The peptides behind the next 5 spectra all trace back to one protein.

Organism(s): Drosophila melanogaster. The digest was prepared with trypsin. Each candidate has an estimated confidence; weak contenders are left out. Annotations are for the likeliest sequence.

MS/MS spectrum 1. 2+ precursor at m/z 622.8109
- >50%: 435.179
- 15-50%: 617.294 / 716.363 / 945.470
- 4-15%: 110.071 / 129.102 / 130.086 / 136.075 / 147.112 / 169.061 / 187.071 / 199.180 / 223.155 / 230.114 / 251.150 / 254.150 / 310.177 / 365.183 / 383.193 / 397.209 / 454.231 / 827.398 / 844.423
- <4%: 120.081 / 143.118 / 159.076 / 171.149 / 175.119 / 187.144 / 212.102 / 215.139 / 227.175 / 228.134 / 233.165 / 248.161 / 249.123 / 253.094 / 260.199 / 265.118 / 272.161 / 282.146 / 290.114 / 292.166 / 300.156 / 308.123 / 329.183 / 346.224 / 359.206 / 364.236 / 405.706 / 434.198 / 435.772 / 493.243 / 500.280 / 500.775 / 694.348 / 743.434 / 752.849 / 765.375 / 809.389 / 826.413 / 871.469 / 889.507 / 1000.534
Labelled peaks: 617.29 -> y5 | 716.36 -> y6 | 945.47 -> y8 | 454.23 -> y4 | 187.07 -> b2 | 147.11 -> y1 | 129.10 -> y1-H2O | 827.40 -> y7-NH3 | 383.19 -> b4-H2O | 844.42 -> y7 | 310.18 -> y2 | 136.08 -> Y immonium | 130.09 -> y1-NH3 | 169.06 -> b2-H2O | 397.21 -> y3 | 826.41 -> y7-H2O | 329.18 -> int. TQV | 272.16 -> a3 | 300.16 -> b3 | 308.12 -> int. YGS | 282.15 -> b3-H2O | 290.11 -> int. YGS-H2O | 292.17 -> y2-H2O | 159.08 -> a2
Possible peptides:
1. EGITQVYGSYK, probability 99%

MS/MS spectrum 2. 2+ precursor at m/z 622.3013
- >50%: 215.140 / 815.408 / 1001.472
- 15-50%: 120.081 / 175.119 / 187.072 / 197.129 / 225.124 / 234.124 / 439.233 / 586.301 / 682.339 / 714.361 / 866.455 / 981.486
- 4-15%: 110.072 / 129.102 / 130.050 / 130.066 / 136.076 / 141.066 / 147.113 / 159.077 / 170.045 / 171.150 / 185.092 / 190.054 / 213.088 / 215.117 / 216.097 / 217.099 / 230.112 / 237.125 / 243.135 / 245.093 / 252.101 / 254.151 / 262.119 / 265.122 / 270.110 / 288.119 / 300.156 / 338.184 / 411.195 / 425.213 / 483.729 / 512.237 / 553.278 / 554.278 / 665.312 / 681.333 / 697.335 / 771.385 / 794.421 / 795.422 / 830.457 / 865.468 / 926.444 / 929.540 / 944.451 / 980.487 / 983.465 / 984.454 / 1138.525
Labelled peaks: 1001.47 -> y8 | 815.41 -> y6 | 215.14 -> a2 | 586.30 -> y4 | 187.07 -> int. GE | 439.23 -> y3 | 714.36 -> y5 | 120.08 -> F immonium | 175.12 -> y1 | 225.12 -> b2-H2O | 338.18 -> y2 | 697.34 -> y5-NH3 | 944.45 -> y7 | 136.08 -> Y immonium | 983.47 -> y8-H2O | 243.14 -> b2 | 270.11 -> int. GET-H2O | 288.12 -> int. GET | 237.13 -> int. TY-CO | 984.45 -> y8-NH3 | 926.44 -> y7-H2O | 159.08 -> int. GE-CO | 300.16 -> b3 | 512.24 -> b5-H2O | 265.12 -> int. TY
Possible peptides:
1. ELGETQFTYR, probability 99%

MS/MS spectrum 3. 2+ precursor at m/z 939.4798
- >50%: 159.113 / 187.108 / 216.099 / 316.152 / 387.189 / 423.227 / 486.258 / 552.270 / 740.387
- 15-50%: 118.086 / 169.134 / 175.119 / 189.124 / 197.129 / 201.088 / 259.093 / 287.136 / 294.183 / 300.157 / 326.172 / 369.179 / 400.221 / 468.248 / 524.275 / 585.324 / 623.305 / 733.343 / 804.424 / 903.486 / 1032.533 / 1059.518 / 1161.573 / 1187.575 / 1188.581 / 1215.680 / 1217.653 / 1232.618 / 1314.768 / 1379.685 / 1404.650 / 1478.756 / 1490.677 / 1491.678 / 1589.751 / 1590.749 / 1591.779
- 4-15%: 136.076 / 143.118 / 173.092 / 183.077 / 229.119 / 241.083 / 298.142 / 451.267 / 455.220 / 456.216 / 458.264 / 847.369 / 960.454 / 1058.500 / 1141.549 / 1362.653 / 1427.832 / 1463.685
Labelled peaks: 216.10 -> b2 | 1379.69 -> y12 | 1478.76 -> y13 | 1232.62 -> y11 | 287.14 -> b3 | 1161.57 -> y10 | 400.22 -> b4 | 1032.53 -> y9 | 903.49 -> y8 | 804.42 -> y7 | 175.12 -> y1 | 1362.65 -> y12-NH3
Possible peptides:
1. NTAIVFAEEVQTGETLR, probability 99%

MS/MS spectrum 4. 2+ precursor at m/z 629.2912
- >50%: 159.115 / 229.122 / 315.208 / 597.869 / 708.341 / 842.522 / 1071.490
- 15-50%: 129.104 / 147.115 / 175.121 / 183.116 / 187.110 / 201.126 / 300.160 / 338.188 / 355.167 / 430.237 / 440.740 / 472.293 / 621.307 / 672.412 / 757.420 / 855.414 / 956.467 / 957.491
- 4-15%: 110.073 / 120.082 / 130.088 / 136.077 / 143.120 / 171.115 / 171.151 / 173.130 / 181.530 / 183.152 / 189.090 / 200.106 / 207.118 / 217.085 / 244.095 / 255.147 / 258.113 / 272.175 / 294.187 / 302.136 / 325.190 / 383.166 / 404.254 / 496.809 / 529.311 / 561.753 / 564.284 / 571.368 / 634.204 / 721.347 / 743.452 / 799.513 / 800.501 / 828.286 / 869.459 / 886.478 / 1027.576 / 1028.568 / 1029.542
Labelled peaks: 159.12 -> a2 | 708.34 -> y6 | 1071.49 -> y9 | 855.41 -> y7 | 956.47 -> y8 | 187.11 -> b2 | 621.31 -> y5 | 175.12 -> y1 | 338.19 -> y2 | 120.08 -> F immonium | 136.08 -> Y immonium | 302.14 -> b3 | 564.28 -> y4
Possible peptides:
1. SVDTFSGPEYR, probability 99%
Looks chimeric with: LDAAQEVVDPAK, 2+, precursor 628.33. Ions: 147.12 -> y1 | 229.12 -> b2 | 300.16 -> b3 | 315.21 -> y3 | 430.24 -> y4 | 757.42 -> y7

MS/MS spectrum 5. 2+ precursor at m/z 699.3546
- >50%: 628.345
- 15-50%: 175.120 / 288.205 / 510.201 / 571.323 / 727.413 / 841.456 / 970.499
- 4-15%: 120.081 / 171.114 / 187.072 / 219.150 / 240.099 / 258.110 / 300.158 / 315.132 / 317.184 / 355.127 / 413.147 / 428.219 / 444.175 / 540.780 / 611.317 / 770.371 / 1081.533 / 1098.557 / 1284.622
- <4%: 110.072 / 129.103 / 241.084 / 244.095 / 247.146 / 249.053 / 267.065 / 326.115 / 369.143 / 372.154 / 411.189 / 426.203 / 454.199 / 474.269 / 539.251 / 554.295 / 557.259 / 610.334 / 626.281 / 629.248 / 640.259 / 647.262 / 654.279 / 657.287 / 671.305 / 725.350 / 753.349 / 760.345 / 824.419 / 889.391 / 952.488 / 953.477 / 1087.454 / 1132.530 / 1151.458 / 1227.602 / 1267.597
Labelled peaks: 628.35 -> y6 | 841.46 -> y8 | 970.50 -> y9 | 571.32 -> y5 | 727.41 -> y7 | 288.21 -> y2 | 175.12 -> y1 | 1098.56 -> y10 | 258.11 -> int. EQ | 300.16 -> b3 | 1284.62 -> y12 | 171.11 -> b2 | 240.10 -> int. EQ-H2O | 315.13 -> int. GEQ | 611.32 -> y6-NH3 | 1081.53 -> y10-NH3 | 540.78 -> y10-H2O²⁺ | 187.07 -> int. GE | 428.22 -> b4 | 770.37 -> b7 | 444.18 -> int. GEQE | 557.26 -> b5 | 953.48 -> y9-NH3 | 654.28 -> b6-NH3 | 952.49 -> y9-H2O | 753.35 -> b7-NH3 | 474.27 -> y4 | 411.19 -> b4-NH3 | 244.10 -> int. EN | 1267.60 -> y12-NH3 | 554.30 -> y5-NH3 | 610.33 -> y6-H2O | 1227.60 -> y11 | 671.31 -> b6 | 539.25 -> b5-H2O | 372.15 -> int. QEN
Possible peptides:
1. LGEQENVGPGEIR, probability 99%

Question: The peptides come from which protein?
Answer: Nuclear pore membrane glycoprotein 210 (Gp210, A1Z6H7).